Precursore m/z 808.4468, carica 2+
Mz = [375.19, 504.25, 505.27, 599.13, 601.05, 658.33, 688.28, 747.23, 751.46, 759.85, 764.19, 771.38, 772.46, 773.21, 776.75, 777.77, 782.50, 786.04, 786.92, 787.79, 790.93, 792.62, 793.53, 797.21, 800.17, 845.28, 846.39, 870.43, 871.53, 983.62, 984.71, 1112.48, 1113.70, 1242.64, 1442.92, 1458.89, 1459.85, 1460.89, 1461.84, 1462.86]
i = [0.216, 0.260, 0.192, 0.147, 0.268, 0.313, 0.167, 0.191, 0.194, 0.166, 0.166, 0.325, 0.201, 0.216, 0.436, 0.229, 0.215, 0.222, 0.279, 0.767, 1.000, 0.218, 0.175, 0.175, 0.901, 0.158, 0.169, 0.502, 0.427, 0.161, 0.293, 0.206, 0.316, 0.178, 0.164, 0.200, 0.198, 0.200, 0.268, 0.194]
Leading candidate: [+229.1629]-GSNK[+42.0106]LVIEEAER
Estimated confidence: 99%
Competing matches: none found
Modified residues: a TMT 6/10/11-plex tag on the N-terminus and acetylation on K4
Calculated mass: 1614.8780 Da
Matched intensity: 22%
Bonds covered: 7 of 11
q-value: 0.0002
Protein match: T-complex protein 1 subunit delta (CCT4, P50991)
Position in protein: 392-403
Neutral mass: 1614.879 Da
Interpreted peaks: 375.19 [y3]; 504.25 [y4]; 658.33 [b4]; 771.38 [b5]; 772.46 [b5 isotope]; 845.28 [y7]; 870.43 [b6]; 983.62 [b7]; 1112.48 [b8]; 1242.64 [y10]

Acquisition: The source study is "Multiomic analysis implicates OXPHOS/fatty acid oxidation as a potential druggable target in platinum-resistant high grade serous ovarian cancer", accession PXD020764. The specimen is from Homo sapiens. Sample details: material: cells; health: high grade serous ovarian cancer; extract: acetyl-lysine peptide enrichment (acetylome); multiplexed conditions: cell line pairs (platinum-sensitive and resistant), carboplatin 8 h, 24 h or vehicle, plus bridge channel. Protease used: trypsin. For these measurements the instrument was Orbitrap Fusion and fragmentation was done by CID. Fragments were measured at unit resolution, so match them within 0.5 m/z.